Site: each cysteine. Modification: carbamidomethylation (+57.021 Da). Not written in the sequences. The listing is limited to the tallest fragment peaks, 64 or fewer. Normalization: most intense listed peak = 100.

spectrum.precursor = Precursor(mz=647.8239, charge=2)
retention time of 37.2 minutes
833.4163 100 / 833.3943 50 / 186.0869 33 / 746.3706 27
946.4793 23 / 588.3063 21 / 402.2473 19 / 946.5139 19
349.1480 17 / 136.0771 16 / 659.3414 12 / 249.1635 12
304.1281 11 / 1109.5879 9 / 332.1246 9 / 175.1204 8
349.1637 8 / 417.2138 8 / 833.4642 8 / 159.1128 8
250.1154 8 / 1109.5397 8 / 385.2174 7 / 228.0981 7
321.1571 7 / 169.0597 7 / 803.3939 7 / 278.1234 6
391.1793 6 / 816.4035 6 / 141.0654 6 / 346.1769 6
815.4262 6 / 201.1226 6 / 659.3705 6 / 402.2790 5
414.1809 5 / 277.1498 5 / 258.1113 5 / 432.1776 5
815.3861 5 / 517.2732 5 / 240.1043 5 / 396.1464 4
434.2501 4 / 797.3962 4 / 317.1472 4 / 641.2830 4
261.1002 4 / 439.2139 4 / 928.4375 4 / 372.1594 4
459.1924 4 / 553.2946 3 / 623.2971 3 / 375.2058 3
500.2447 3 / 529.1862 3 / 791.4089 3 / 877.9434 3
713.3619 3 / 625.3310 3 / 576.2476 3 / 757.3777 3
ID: ANYISSAADNIR
Conf.: almost certain, 99%
Could also be: nothing close
Molecular formula: C54H87N17O20; Calculated monoisotopic mass: 1293.6313 Da; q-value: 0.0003; Protein match: Golgin subfamily A member 5 (Golga5, Q9QYE6)
Explained peaks: imm Y at 136.08; b2-NH3 at 169.06; y1 at 175.12; b2 at 186.09; IS internal at 201.12; a3 at 321.16; b3-NH3 at 332.12; b3 at 349.15; y3-NH3 at 385.22; y3 at 402.25; y8 2+ at 417.21; y4-NH3 at 500.24; y4 at 517.27; y5 at 588.31; y6 at 659.34; y7 at 746.37; y8-H2O at 815.39; y8 at 833.42; y9 at 946.48; y10 at 1109.54

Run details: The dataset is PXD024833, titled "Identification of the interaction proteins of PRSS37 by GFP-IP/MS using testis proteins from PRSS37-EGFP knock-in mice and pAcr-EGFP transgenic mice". The sample was prepared from Mus musculus. Experimental condition: material: testis; genotype: pAcr-EGFP transgenic; extract: anti-GFP immunoprecipitation. The enzyme used for digestion was trypsin. The mass spectrometer used for acquisition was TripleTOF 5600.